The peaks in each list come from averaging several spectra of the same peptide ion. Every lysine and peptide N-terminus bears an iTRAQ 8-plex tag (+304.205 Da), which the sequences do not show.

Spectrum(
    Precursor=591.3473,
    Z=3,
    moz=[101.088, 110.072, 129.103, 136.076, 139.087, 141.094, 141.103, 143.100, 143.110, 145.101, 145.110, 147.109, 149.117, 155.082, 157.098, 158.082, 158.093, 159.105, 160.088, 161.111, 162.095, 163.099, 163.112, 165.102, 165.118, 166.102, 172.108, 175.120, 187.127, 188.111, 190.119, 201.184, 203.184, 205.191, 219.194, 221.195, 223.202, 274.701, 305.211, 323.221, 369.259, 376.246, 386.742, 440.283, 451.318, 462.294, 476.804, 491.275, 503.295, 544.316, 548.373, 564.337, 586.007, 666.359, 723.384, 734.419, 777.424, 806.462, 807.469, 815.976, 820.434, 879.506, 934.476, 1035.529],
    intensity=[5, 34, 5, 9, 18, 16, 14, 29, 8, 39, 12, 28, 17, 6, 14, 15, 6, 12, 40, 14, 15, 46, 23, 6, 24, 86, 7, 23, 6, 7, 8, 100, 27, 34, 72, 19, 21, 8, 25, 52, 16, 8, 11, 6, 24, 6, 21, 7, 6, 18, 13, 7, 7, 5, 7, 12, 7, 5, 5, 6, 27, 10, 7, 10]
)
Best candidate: KTNPGYSAIGR, 90%
Modified residues: only the fixed ones
Calculated monoisotopic mass: 1771.0202 Da
From protein: Mannonate dehydratase (uxuA, P24215)
Protein positions: 363-373
Stretches of unproven order: S7-G10
Ions assigned:
| m/z | ion |
|---|---|
| 136.076 | immonium Y |
| 158.093 | y1-NH3 |
| 175.120 | y1 |
| 305.211 | cleaved tag |
| 369.259 | b1^2 |
| 476.804 | b3^2 |
| 503.295 | y5 |
| 666.359 | y6 |
| 723.384 | y7 |
| 820.434 | y8 |
| 934.476 | y9 |
| 1035.529 | y10 |

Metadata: Sample species: Escherichia coli. Method used for fragmentation: HCD.